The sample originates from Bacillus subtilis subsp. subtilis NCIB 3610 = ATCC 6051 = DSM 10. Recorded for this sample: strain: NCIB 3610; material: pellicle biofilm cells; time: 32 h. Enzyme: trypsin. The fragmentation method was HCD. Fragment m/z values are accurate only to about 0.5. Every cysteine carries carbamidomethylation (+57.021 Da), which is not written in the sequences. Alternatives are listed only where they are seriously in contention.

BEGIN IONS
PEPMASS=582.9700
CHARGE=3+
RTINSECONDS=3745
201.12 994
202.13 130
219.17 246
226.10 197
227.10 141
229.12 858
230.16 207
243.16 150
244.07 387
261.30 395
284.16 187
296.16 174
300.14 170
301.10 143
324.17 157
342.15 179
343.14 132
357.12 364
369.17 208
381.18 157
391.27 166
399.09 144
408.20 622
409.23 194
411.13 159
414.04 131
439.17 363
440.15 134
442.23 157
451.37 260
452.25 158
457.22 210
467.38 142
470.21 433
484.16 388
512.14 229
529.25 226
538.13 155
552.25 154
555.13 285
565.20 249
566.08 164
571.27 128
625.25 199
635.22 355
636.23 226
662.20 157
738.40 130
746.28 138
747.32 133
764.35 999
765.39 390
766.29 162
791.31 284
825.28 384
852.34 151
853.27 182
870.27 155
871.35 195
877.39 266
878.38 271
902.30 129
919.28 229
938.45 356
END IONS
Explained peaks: a2 201.12; b2 229.12; y2-H2O 243.16; y2-NH3 244.07; y4++ or y2 261.30; b3-H2O 324.17; b3 342.15; y3 408.20; y3 iso1 409.23; y7++ or b4-H2O 439.17; b4 457.22; b5-H2O 552.25; y5 635.22; y6 764.35; y6 iso1 765.39; b8-H2O 852.34; y7 877.39
Top hit: EVLDIDNAIENIFNK - 0.99
PTMs: none
Theoretical neutral mass: 1745.8836 Da
Precursor mass error: +2.6 ppm
Explained intensity: 42%
Backbone bonds with an ion: 7 of 14
Protein: Alkaline phosphatase 3 (phoB, P19405)
Protein's organism: Bacillus subtilis